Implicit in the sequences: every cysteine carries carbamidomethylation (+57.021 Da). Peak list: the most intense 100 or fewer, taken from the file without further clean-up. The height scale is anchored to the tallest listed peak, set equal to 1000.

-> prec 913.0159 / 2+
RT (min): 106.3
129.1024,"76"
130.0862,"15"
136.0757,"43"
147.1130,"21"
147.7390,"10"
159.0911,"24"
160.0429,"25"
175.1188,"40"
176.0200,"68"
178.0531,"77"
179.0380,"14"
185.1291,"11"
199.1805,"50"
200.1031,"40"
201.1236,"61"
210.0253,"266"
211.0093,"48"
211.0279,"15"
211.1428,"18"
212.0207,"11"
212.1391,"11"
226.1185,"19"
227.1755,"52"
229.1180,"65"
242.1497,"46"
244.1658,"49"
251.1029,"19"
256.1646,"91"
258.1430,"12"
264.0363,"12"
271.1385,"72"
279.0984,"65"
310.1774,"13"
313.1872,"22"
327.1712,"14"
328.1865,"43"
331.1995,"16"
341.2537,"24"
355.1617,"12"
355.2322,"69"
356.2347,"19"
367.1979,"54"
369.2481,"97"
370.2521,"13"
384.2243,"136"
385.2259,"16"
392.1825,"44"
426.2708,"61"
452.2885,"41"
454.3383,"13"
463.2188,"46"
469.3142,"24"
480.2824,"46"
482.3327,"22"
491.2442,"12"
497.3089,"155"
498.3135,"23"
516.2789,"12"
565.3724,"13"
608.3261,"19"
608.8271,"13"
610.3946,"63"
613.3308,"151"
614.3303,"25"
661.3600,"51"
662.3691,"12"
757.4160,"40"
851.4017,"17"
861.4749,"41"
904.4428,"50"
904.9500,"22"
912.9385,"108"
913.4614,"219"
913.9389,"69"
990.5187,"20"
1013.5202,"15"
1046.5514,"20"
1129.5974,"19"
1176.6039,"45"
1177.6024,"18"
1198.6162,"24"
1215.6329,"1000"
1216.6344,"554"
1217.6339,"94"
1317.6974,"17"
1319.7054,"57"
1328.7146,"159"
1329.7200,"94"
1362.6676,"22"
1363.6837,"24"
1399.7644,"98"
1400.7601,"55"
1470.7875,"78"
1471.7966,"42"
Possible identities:
#1 ILQAALPQETVTSNIAR	99%
Modifications: none | Calculated monoisotopic mass: 1824.0105 Da | Error: +3.7 ppm | Explained intensity: 60% | Bonds covered: 9 of 16 | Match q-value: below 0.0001 | From protein: Translation initiation factor eIF2B subunit beta (eIF2Bbeta, O76863) | Residues: 60-76 | Measured neutral mass: 1824.017 Da | Stretches of unproven order: P7-Q8, T10-V11, T12-A16
Peak annotations: 175.1188 is y1, 661.3600 is y6, 861.4749 is y8, 990.5187 is y9, 1215.6329 is y11, 608.3261 is y11++, 1328.7146 is y12, 1399.7644 is y13, 1470.7875 is y14, 227.1755 is b2, 355.2322 is b3, 426.2708 is b4, 497.3089 is b5, 610.3946 is b6, 1198.6162 is y11-NH3, 480.2824 is b5-NH3, 199.1805 is a2, 469.3142 is a5, 185.1291 is internal-AL, 200.1031 is internal-QA, 201.1236 is internal-TV, 211.1428 is internal-LP, 226.1185 is internal-PQ, 242.1497 is internal-LQ, 256.1646 is internal-AAL, 271.1385 is internal-QAA, 313.1872 is internal-LQA, 355.1617 is internal-PQE, 384.2243 is internal-LQAA, 356.2347 is b3 iso1, 385.2259 is internal-LQAA iso1, 498.3135 is b5 iso1, 608.8271 is y11++ iso1, 662.3691 is y6 iso1, 1216.6344 is y11 iso1, 1217.6339 is y11 iso2, 1329.7200 is y12 iso1, 1400.7601 is y13 iso1, 1471.7966 is y14 iso1

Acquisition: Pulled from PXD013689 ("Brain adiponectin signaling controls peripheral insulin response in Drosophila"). The sample was prepared from Drosophila melanogaster. Co-immunoprecipitation mass spectrometry was used to find endogenous interactors of the Drosophila adiponectin receptor (AdipoR). Myc-tagged AdipoR was pulled down with anti-Myc beads from larvae that express it ubiquitously. Wild-type larvae and larvae expressing an unrelated Myc-tagged seven-pass membrane protein (Smo-myc) served as negative controls, and co-expression with human adiponectin served as a positive control, each in triplicate. Anti-Myc µMACS immunoprecipitation from whole larval lysate, SDS elution, trypsin digestion, nanoLC-MS/MS on EASY-nLC 1000 with Q Exactive Plus; Mascot/Proline identification, spectral-count quantification with an edgeR negative-binomial test. Experimental condition: material: whole larvae lysate; extract: anti-Myc immunoprecipitation. The protein sample was treated with trypsin for digestion.